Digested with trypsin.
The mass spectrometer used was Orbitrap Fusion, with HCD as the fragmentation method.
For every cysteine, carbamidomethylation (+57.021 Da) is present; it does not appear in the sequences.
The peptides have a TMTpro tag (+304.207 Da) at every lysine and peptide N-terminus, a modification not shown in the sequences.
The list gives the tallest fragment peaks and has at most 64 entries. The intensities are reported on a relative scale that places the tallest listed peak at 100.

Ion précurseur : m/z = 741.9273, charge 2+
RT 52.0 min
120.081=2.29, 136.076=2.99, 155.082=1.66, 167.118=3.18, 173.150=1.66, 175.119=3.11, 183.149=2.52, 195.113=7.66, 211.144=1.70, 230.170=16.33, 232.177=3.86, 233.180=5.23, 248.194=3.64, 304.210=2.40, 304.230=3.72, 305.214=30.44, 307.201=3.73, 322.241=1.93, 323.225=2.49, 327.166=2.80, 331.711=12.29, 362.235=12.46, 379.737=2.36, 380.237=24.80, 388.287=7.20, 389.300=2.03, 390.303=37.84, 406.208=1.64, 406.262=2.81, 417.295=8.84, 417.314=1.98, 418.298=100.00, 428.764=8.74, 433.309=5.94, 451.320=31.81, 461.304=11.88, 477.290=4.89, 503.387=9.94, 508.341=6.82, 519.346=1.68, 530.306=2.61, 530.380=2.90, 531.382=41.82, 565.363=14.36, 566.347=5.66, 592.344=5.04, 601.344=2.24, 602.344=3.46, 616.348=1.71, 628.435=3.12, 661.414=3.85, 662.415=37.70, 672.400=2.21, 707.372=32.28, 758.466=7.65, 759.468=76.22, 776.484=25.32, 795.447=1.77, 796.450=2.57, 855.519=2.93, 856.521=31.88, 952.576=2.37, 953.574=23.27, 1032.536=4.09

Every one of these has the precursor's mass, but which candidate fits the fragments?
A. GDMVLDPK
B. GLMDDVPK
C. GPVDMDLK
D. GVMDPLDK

Candidate D, GVMDPLDK.

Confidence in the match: 98%
Peak annotations: 305.21 is tag ion | 362.24 is b_1 | 379.74 is y_4-H2O^2 | 433.31 is a_2 | 451.32 is y_1 | 461.30 is b_2 | 566.35 is y_2 | 592.34 is b_3 | 661.41 is y_3-H2O | 707.37 is b_4 | 758.47 is y_4-H2O | 776.48 is y_4 | 1032.54 is b_7